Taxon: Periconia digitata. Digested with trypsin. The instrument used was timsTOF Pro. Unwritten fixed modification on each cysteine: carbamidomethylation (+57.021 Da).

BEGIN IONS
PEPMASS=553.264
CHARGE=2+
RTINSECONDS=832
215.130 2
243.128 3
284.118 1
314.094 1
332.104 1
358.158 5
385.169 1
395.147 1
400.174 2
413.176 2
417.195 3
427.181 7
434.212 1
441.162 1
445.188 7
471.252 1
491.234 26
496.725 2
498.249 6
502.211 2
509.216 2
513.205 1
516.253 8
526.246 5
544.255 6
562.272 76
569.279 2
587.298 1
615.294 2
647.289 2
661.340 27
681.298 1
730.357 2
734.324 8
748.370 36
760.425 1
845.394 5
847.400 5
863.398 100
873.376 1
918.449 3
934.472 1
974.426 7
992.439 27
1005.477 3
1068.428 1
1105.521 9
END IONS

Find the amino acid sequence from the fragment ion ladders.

Converting the precursor at m/z 553.264 (2+) to neutral mass gives 1104.513 Da.

y series | from C-terminus | start H2O + H+ (19.018):
y(n) 434.212: +415.194 = a stretch of undetermined residues
y(n) 491.234: +57.022 = G
y(n) 562.272: +71.038 = A
y(n) 661.340: +99.068 = V
y(n) 748.370: +87.030 = S
y(n) 863.398: +115.028 = D
y(n) 992.439: +129.041 = E
Spacing between the final y ion and MH+: 113.08 = L/I

b series, N-terminal end first, starting from the mass of a proton (1.007):
b(n) 358.158: +357.151 = a stretch of undetermined residues
b(n) 445.188: +87.030 = S
b(n) 544.255: +99.067 = V
b(n) 615.294: +71.039 = A

These singly charged ions give only part of the sequence: LEDSVAG[gap 415.194]. I and L are not distinguished.

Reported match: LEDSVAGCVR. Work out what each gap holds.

- C[Carbamidomethyl]VR: calculated 415.200, observed 415.194
Its calculated mass is 1104.523 Da, and the precursor gives 1104.513.

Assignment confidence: 99%
Fragment ions: 314.094 internal EDS-H2O, 332.104 internal EDS, 358.158 b3, 417.195 a4, 427.181 b4-H2O, 434.212 y3, 445.188 b4, 491.234 y4, 496.725 y9^2, 526.246 b5-H2O, 544.255 b5, 562.272 y5, 587.298 a6, 615.294 b6, 661.340 y6, 730.357 y7-H2O, 748.370 y7, 845.394 y8-H2O, 863.398 y8, 974.426 y9-H2O, 992.439 y9, 1105.521 prec